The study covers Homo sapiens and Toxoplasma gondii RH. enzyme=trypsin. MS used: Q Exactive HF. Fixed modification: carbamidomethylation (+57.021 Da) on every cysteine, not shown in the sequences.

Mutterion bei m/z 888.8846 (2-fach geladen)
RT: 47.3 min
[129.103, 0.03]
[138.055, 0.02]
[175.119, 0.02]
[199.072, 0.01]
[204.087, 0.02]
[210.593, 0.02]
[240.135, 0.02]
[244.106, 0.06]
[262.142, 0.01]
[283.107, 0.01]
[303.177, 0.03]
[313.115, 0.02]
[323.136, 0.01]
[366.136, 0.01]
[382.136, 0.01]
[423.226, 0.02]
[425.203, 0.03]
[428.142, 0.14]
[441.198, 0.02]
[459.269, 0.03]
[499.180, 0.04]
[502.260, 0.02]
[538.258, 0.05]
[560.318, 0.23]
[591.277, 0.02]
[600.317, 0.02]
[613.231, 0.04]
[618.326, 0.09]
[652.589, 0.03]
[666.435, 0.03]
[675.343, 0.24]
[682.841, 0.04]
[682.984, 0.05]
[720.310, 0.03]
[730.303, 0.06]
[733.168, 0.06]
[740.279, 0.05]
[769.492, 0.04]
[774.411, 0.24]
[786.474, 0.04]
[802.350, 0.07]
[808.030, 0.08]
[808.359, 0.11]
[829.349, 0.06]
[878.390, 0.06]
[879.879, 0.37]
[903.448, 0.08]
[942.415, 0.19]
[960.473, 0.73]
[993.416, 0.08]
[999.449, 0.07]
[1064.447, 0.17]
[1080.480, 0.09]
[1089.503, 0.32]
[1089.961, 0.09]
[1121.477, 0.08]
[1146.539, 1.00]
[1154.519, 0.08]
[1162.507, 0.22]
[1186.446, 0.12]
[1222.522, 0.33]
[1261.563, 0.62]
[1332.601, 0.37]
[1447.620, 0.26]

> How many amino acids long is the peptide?
The peptide is 18 residues long.

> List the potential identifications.
QSNDADGEGEVDTGVAGR
Estimated probability: 99%
Lower-ranked matches: none in contention

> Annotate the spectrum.
y1: 175.119
b2-NH3: 199.072
y3: 303.177
b3-NH3: 313.115
b4-NH3: 428.142
y5: 459.269
b5-NH3: 499.180
y6: 560.318
y7: 675.343
y8: 774.411
p-H2O^2: 879.879
y9: 903.448
y10: 960.473
y12: 1146.539
y13: 1261.563
y14: 1332.601
y15: 1447.620

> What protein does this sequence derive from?
Transmembrane protein (TGVEG_236890, B9PVY2, Toxoplasma gondii), residues 71 to 88; the same sequence is also encoded elsewhere (other genes: 1).

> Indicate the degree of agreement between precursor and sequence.
The calculated m/z equals 888.8852; accordingly, the error equals -0.7 ppm.

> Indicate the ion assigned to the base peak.
The ion y12 gives the peak at m/z 1146.539; it corresponds to the last 12 residues (GEGEVDTGVAGR), charge 1+.